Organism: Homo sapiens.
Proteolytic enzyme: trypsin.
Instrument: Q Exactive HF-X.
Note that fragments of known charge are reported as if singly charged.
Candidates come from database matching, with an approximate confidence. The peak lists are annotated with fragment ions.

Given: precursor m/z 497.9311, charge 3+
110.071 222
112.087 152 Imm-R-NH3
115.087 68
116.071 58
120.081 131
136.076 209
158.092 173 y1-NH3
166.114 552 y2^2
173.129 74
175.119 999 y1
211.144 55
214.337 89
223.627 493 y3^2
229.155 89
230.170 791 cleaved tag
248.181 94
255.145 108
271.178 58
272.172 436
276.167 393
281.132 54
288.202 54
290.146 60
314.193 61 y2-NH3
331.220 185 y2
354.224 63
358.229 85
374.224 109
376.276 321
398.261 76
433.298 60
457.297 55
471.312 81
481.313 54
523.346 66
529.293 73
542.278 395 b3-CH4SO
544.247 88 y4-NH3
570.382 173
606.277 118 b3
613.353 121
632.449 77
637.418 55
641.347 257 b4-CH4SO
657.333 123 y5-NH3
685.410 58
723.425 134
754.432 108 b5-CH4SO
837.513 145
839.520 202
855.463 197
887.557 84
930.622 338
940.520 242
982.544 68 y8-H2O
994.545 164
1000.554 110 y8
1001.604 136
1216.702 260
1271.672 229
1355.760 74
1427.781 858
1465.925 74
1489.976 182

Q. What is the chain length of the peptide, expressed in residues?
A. 10 residues.

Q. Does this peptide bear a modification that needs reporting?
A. Yes, record a TMT 6/10/11-plex tag on the N-terminus and oxidation on M1.

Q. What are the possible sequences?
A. (+229.16)-M(+15.99)DNVLIDDRR
Confidence: confident

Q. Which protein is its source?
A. Peptidyl-prolyl cis-trans isomerase-like 4 (PPIL4, Q8WUA2), residues 301 to 310.

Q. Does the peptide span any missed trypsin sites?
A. 1 found, after R9.

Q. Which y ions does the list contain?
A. y1, y2, y3 and y8.